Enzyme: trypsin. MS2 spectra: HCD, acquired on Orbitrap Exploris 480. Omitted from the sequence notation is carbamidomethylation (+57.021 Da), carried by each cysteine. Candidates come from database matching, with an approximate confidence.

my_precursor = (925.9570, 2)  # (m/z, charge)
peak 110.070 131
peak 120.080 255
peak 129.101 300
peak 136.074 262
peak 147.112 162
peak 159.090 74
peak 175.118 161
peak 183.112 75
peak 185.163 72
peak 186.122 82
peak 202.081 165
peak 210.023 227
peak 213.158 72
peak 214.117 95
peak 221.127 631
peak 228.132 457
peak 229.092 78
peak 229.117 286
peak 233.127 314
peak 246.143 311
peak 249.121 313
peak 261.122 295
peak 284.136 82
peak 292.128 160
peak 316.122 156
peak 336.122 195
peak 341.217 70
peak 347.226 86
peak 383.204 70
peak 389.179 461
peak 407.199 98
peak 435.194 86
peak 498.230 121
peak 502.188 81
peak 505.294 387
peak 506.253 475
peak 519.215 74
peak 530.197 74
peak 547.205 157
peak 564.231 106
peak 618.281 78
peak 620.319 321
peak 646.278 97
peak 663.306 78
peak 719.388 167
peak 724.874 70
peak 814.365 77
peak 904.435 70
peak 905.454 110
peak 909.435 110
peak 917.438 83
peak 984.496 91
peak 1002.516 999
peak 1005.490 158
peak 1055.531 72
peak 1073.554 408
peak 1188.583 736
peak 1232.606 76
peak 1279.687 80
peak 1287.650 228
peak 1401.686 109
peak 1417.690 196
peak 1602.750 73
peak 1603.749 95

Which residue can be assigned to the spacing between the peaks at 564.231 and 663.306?
The gap is 99.075, which matches valine (V), residue mass 99.068.

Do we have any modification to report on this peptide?
Nope.

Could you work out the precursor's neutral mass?
(m/z − 1.00728) × 2 = 1849.899 Da.

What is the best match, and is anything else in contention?
1) TFSNNVDAPWVDGTTVK, probability 90%

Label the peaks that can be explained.
| m/z | ion |
|---|---|
| 147.112 | y1+ |
| 347.226 | y3+ |
| 505.294 | y5+ |
| 620.319 | y6+ |
| 719.388 | y7+ |
| 1002.516 | y9+ |
| 1073.554 | y10+ |
| 1188.583 | y11+ |
| 1287.650 | y12+ |
| 1401.686 | y13+ |
| 1602.750 | y15+ |
| 249.121 | b2+ |
| 564.231 | b5+ |
| 663.306 | b6+ |
| 129.101 | y1-H2O+ |
| 547.205 | b5-NH3+ |
| 646.278 | b6-NH3+ |
| 221.127 | a2+ |
| 186.122 | internal NV-CO |
| 202.081 | internal SN |
| 214.117 | internal NV |
| 229.092 | internal NN |
| 284.136 | internal PW |
| 316.122 | internal SNN |
| 383.204 | internal PWV |
| 498.230 | internal PWVD |
| 120.080 | imm. F |
| 159.090 | imm. W |
| 1603.749 | y15+ isotope |

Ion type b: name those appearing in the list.
b2, b5 and b6.

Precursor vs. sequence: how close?
+8.0 ppm, based on a calculated m/z of 925.9496.